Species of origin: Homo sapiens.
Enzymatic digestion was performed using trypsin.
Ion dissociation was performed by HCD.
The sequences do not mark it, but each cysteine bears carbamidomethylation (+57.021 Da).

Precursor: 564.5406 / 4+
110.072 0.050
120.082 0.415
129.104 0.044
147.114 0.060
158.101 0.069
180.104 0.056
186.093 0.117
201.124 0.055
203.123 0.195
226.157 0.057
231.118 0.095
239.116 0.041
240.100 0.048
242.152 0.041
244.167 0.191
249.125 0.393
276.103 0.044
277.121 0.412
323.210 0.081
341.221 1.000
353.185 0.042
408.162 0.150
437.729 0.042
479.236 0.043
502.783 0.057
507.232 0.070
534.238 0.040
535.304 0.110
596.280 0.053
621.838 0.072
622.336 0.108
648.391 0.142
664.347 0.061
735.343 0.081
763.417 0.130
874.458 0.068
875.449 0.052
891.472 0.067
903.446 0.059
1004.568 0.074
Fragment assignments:
y3: 341.22
imm. F: 120.08
b2: 277.12
a2: 249.13
internal-MV-CO: 203.12
y2: 244.17
b3: 408.16
y6: 648.39
y7: 763.42
y5: 535.30
y11-NH3 2+: 622.34
internal-MV: 231.12
y3-H2O: 323.21
b6: 735.34
y9: 1004.57
y11-H2O 2+: 621.84
b4: 507.23
y8-NH3: 874.46
y8: 891.47
y1: 147.11
y2-H2O: 226.16
y9 2+: 502.78
imm. H: 110.07
internal-M[Oxidation]Q: 276.10
y1-H2O: 129.10
a4: 479.24
y8-NH3 2+: 437.73
internal-QL: 242.15
Possible peptides:
#1 FEMVLDLM[Oxidation]QQLQDLGHPPK 0.99
Elemental formula: C100H159N25O30S2 | Theoretical neutral mass: 2254.1126 Da | Mass error: +9.2 ppm | Explained intensity: 86% | From protein: Peroxisomal biogenesis factor 19 (PEX19, P40855) | Location: 248-266 | Stretches of unproven order: F1-E2, L5-D6, L7-Q10, G15-H16